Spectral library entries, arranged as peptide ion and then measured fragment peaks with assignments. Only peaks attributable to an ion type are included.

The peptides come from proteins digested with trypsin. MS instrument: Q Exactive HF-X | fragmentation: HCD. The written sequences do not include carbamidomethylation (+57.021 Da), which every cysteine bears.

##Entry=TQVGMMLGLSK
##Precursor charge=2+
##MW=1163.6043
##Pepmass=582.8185
101.073(3) (immonium Q)
104.055(5) (immonium M)
129.104(16) (y1-H2O)
130.088(4) (y1-NH3)
143.120(10) (internal LG-CO)
147.115(8) (y1)
171.115(5) (internal LG)
183.115(5) (internal LS-H2O)
200.142(12) (internal QV-CO)
201.126(6) (internal LS)
202.122(6) (a2)
212.106(9) (b2-H2O)
213.090(3) (b2-NH3)
216.137(2) (y2-H2O)
228.138(4) (internal QV)
230.117(100) (b2)
234.148(11) (y2)
288.143(3) (internal VGM)
320.114(3) (internal GMM)
329.187(9) (b3)
347.232(5) (y3)
404.256(19) (y4)
433.199(3) (internal GMML)
517.342(12) (y5)
523.286(5) (y10-H2O++)
648.384(12) (y6)
779.425(6) (y7)
836.448(47) (y8)
935.518(55) (y9)
1046.553(5) (y10-NH3)
Est. probability: 99%

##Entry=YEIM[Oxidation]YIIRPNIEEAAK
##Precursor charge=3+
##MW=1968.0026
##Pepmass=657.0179
102.057(6) (immonium E)
129.104(25) (y1-H2O)
130.088(16) (y1-NH3)
136.078(100) (immonium Y)
145.099(5) (y3++)
147.115(36) (y1)
201.126(11) (y2-NH3)
218.153(13) (y2)
261.129(8) (internal IM[Oxidation])
265.122(51) (a2)
289.191(10) (y3)
293.117(54) (b2)
406.202(7) (b3)
418.235(5) (y4)
514.289(6) (y9++)
570.830(11) (y10++)
627.375(11) (y11++)
708.906(37) (y12++)
750.427(16) (y13-CH4SO++)
782.424(31) (y13++)
806.970(25) (y14-CH4SO++)
838.967(31) (y14++)
903.489(9) (y15++)
Est. probability: 99%

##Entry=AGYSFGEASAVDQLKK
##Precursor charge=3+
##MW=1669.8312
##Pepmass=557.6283
101.073(21) (a2)
102.057(29) (immonium E)
120.083(19) (immonium F)
129.068(18) (b2)
129.104(74) (y1-H2O)
130.088(25) (y1-NH3)
136.078(100) (immonium Y)
147.115(58) (y1)
275.211(49) (y2)
388.297(28) (y3)
573.320(16) (y11++)
631.385(11) (y5)
646.853(14) (y12++)
690.371(23) (y13++)
888.526(19) (y8)
959.560(15) (y9)
1145.636(12) (y11)
Est. probability: 99%

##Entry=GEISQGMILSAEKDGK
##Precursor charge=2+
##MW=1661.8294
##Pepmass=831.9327
129.104(19) (y1-H2O)
147.115(11) (y1)
159.079(9) (a2)
187.074(46) (b2)
187.110(10) (y2-NH3)
201.126(13) (internal IS)
204.137(44) (y2)
216.101(14) (internal SQ)
258.149(9) (internal EK)
272.165(12) (a3)
273.123(8) (internal SQG)
300.159(39) (b3)
311.174(6) (internal ISQ-H2O)
319.166(23) (y3)
329.186(11) (internal ISQ)
369.181(13) (b4-H2O)
387.193(27) (b4)
447.263(27) (y4)
497.241(7) (b5-H2O)
515.251(7) (b5)
558.301(8) (y5-H2O)
576.306(19) (y5)
629.837(6) (y12-H2O++)
630.332(17) (y12-NH3++)
638.843(15) (y12++)
647.345(26) (y6)
682.357(55) (y13++)
703.318(13) (b7)
730.387(6) (y14-NH3++)
734.378(73) (y7)
738.900(31) (y14++)
816.407(12) (b8)
822.929(15) (precursor-H2O++)
823.421(20) (precursor-NH3++)
829.449(6) (y8-H2O)
847.463(76) (y8)
960.548(52) (y9)
1091.592(24) (y10)
1130.599(8) (y11-H2O)
1148.613(100) (y11)
1259.644(14) (y12-NH3)
1276.671(19) (y12)
1363.706(40) (y13)
1459.737(12) (b14)
Est. probability: 99%